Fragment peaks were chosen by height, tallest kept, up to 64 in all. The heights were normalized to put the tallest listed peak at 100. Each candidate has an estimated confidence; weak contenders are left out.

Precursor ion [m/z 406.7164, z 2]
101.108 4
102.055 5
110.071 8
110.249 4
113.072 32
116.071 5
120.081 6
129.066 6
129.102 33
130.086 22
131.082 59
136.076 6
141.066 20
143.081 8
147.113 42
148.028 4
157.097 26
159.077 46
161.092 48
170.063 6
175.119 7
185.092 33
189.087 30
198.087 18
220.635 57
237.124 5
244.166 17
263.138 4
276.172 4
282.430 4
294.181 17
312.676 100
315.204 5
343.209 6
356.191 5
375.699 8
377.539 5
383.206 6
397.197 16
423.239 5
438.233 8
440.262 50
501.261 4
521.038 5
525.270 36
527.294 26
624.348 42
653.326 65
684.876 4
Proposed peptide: TSPSPPAR
ID confidence: 99%
Alternative assignments: none found
Formula: C34H57N11O12 | Calculated mass: 811.4188 Da | Backbone bonds with an ion: 6 of 7 | From protein: Coiled-coil domain-containing protein 177 (Ccdc177, Q3UHB8) | Position in protein: 208-215 | Order taken from the database: P6-A7
Interpreted peaks: y6++ = 312.68; y4++ = 220.64; y4 = 440.26; a2 = 161.09; y6 = 624.35; b2 = 189.09; y5 = 527.29; y1 = 175.12; y3 = 343.21; y7++ = 356.19; y4-NH3 = 423.24

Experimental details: The sample was sourced from Mus musculus. Peptides were produced with trypsin as the protease. Instrument used: Q Exactive.